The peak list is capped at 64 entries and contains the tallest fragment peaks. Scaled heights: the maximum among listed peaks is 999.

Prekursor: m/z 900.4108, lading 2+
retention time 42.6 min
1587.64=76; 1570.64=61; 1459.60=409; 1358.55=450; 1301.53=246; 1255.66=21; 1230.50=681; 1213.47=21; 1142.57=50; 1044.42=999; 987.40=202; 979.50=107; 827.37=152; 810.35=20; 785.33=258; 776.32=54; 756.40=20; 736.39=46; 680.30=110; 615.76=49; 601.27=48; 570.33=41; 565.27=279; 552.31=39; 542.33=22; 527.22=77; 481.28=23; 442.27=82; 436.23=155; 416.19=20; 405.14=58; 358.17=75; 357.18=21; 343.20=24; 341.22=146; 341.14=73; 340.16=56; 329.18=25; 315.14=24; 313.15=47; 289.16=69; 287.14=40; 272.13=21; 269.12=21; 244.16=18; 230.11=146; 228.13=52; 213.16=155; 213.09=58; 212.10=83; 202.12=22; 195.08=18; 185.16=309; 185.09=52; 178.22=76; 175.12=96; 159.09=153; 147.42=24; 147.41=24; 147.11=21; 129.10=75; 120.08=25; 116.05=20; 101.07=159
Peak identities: 175.12 (y1), 289.16 (y2), 436.23 (y3), 565.27 (y4), 680.30 (y5), 827.37 (y6), 987.40 (y7), 1044.42 (y8), 1230.50 (y9), 615.76 (y9++), 1301.53 (y10), 1358.55 (y11), 1459.60 (y12), 213.16 (b2), 341.22 (b3), 442.27 (b4), 570.33 (b6), 756.40 (b7), 272.13 (y2-NH3), 1213.47 (y9-NH3), 1570.64 (y13-NH3), 785.33 (y13-H2O++), 481.28 (b5-H2O), 552.31 (b6-H2O), 185.16 (a2), 542.33 (a6), 202.12 (internal QT-CO), 212.10 (internal QT-H2O), 228.13 (internal VQ), 230.11 (internal QT), 269.12 (internal QTG-H2O), 287.14 (internal QTG), 315.14 (internal GAW), 329.18 (internal VQT), 358.17 (internal QTGA), 416.19 (internal TGAW), 101.07 (Q immonium), 120.08 (F immonium), 159.09 (W immonium)
Top candidate: LVQTGAWGC(cam)FDEFNR
Estimated probability: 0.99
Theoretical neutral mass: 1798.8097 Da; Mass error: -1.5 ppm; Intensity explained: 84%; Bonds covered: 13 of 14; Measured neutral mass: 1798.807 Da; Peptide ends: one end was not made by the enzyme

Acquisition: Sample conditions: run type: standard; material: synthetic tryptic peptide pool. Data were collected with HCD fragmentation on Orbitrap Fusion ETD. The peptides are synthetic standards.